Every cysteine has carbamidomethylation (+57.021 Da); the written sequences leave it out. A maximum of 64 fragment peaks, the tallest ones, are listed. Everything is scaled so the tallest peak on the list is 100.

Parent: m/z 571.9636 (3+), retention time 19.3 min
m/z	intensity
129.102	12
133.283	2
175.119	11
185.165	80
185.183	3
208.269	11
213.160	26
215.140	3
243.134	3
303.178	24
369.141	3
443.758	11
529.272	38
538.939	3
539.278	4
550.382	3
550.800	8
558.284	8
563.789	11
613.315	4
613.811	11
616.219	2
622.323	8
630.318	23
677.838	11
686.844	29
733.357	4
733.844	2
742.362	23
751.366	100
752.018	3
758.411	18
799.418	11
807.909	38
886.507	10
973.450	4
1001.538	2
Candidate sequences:
1) VLEEQNDKKTPEQR	near certain
Mods: none
Elemental formula: C71H120N22O27
Monoisotopic mass: 1712.8693 Da
Error: -0.2 ppm
Intensity explained: 85%
Bonds covered: 11 of 13
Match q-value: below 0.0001
Order not shown by the fragments: Q5-N6, P11-E12
Ions assigned:
175.12: y1
303.18: y2
529.27: y4
630.32: y5
758.41: y6
886.51: y7
443.76: y7^2+
1001.54: y8
622.32: y10^2+
686.84: y11^2+
751.37: y12^2+
807.91: y13^2+
538.94: y13^3+
213.16: b2
613.32: y10-H2O^2+
613.81: y10-NH3^2+
677.84: y11-H2O^2+
742.36: y12-H2O^2+
185.17: a2
215.14: internal-LE-CO
243.13: internal-LE
539.28: y13^3+ isotope

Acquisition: Species sampled: Burkholderia sp. H5.7(2011). Recorded for this sample: strain: SRS-46; genome: SAMN08567954; material: cells; treatment: uranyl nitrate; dose: 1000 µM uranium; time: 1 day; medium: 4 M medium with 0.04% yeast extract. Proteins were digested with trypsin. Instrument used: Q Exactive.